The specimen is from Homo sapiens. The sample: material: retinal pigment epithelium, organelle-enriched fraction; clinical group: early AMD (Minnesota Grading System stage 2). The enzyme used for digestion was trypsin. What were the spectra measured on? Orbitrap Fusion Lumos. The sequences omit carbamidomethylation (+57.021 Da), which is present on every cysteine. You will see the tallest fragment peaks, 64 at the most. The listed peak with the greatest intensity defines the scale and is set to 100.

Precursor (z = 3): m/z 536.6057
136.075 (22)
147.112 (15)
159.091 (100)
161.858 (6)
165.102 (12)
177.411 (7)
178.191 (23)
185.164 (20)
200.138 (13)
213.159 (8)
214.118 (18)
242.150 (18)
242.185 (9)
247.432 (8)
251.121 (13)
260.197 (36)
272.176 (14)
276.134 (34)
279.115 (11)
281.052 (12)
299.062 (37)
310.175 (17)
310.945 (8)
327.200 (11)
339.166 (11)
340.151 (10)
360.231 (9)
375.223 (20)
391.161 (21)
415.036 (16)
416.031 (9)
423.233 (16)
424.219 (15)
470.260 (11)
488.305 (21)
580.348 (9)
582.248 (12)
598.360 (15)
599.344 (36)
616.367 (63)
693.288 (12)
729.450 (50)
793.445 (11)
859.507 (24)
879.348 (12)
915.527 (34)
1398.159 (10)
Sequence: FQDSSQWLQIDLK
Posterior probability: 0.99
Mods: none
Chemical formula: C73H110N18O23
Explained intensity: 54%
Backbone bonds with an ion: 9 of 12
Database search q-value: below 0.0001
Observed mass: 1606.795 Da
Order not fixed by the main ion series: F1-Q2, S4-Q6
Annotated peaks:
y1: 147.112
immonium W: 159.091
internal LQ: 242.150
y2-H2O: 242.185
y2: 260.197
b2: 276.134
y3: 375.223
b3: 391.161
internal LQID: 470.260
y4: 488.305
y5-H2O: 598.360
y5-NH3: 599.344
y5: 616.367
b6: 693.288
y6: 729.450
y7: 915.527